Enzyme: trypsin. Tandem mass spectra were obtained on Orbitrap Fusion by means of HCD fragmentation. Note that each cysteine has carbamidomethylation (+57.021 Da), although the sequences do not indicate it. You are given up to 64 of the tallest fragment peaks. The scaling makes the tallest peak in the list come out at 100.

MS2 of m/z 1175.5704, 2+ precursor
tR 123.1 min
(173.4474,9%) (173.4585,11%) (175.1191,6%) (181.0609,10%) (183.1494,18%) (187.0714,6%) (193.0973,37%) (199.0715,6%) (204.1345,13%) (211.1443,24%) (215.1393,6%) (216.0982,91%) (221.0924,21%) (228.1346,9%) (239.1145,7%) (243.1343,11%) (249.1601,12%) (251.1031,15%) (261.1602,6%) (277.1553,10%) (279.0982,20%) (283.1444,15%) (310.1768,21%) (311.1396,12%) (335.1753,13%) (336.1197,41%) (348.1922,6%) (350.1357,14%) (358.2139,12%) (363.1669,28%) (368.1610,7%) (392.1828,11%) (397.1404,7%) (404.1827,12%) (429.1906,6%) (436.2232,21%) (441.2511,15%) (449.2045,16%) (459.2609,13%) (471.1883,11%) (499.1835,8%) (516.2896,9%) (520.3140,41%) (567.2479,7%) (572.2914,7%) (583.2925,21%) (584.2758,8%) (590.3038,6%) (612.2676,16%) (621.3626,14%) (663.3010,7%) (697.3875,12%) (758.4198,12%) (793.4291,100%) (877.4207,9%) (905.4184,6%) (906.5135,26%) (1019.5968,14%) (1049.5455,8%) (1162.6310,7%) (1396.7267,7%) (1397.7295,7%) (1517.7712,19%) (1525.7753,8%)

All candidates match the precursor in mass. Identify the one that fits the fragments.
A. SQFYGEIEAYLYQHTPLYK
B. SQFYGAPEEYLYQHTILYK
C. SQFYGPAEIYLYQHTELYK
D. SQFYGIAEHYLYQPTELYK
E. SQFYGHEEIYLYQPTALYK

Answer: A

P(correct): 99%
Marked peaks: {"y2": 310.1768, "y4": 520.3140, "y5": 621.3626, "y6": 758.4198, "y8": 1049.5455, "y9": 1162.6310, "y11": 1396.7267, "y12": 1525.7753, "b2": 216.0982, "b3": 363.1669, "b2-17": 199.0715, "a3": 335.1753, "int. AYL": 348.1922, "int. YGE": 350.1357, "int. FYG": 368.1610, "int. YQH": 429.1906, "y11 iso1": 1397.7295}